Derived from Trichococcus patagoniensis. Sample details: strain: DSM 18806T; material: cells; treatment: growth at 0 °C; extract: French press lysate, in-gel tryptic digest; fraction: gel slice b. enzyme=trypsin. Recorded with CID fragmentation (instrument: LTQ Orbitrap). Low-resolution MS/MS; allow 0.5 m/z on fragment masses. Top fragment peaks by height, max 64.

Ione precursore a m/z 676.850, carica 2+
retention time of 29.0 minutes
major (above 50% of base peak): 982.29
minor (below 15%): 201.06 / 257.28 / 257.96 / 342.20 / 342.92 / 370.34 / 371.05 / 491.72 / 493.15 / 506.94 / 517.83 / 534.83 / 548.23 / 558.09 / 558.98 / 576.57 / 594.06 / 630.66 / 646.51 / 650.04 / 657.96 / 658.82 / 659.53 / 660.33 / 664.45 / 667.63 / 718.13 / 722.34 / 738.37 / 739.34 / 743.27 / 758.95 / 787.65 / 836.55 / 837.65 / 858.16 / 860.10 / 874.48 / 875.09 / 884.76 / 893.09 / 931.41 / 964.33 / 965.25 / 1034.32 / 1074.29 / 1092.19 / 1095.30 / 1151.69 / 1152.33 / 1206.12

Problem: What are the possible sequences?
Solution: SLGLPYQTTMNK
P(correct): 99%

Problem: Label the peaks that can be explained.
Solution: 257.96 -> b3 | 342.92 -> a4 | 371.05 -> b4 | 491.72 -> y8++ | 548.23 -> y9++ | 576.57 -> y10++ | 594.06 -> y5 | 982.29 -> y8 | 1152.33 -> y10

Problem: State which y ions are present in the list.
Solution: y5, y8, y9 and y10.

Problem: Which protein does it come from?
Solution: Amino acid ABC transporter substrate-binding protein (PAAT family) /amino acid ABC transporter membrane protein (PAAT family) (C8U37_12315, A0A2T5IBW2), residues 624 to 635.